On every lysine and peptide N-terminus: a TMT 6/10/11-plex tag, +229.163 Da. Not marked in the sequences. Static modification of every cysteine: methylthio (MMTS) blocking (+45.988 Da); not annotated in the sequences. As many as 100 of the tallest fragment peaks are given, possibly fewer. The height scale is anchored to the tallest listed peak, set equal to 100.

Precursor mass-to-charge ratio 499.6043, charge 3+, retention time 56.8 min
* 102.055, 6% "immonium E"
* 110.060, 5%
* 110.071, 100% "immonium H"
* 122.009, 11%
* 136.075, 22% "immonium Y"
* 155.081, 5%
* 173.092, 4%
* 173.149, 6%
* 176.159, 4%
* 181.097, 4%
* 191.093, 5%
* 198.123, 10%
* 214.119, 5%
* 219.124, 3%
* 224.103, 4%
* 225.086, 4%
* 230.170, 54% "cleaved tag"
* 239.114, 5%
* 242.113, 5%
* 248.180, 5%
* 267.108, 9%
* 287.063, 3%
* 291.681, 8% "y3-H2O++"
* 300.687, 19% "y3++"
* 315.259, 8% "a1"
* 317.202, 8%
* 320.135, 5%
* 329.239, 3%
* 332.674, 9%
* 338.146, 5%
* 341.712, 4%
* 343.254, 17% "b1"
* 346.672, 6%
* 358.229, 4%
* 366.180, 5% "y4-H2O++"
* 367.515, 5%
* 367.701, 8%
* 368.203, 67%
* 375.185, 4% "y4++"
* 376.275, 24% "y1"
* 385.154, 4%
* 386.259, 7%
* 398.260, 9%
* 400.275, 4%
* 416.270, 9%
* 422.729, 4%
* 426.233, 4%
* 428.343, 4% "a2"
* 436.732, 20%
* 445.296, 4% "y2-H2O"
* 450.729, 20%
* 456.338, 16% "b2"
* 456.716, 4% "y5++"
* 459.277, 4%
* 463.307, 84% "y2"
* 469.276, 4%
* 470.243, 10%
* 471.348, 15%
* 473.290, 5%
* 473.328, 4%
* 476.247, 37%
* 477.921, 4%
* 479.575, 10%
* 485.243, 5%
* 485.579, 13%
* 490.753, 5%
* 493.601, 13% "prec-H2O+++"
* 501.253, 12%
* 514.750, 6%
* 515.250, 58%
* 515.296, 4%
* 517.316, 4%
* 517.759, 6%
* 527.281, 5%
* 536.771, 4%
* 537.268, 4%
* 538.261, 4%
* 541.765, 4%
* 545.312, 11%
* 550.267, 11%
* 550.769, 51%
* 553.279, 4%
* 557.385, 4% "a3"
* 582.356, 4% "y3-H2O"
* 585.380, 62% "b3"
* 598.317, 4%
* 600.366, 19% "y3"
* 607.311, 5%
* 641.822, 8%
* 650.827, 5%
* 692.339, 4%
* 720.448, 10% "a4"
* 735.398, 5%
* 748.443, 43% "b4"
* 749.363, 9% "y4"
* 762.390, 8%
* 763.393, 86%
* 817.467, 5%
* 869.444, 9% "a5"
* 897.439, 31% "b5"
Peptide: LIEYCHSK
Estimated confidence: 0.99
Modifications: only the fixed ones
Chemical formula: C61[13C]8H111N13[15N]2O17S2
Bonds covered: 7 of 7
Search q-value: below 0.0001
Species: Mus musculus
Measured neutral mass: 1495.791 Da
Order taken from the database: none

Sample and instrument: The sample was sourced from Mus musculus. The peptides result from digestion with trypsin. The measurements were made on Orbitrap Fusion Lumos.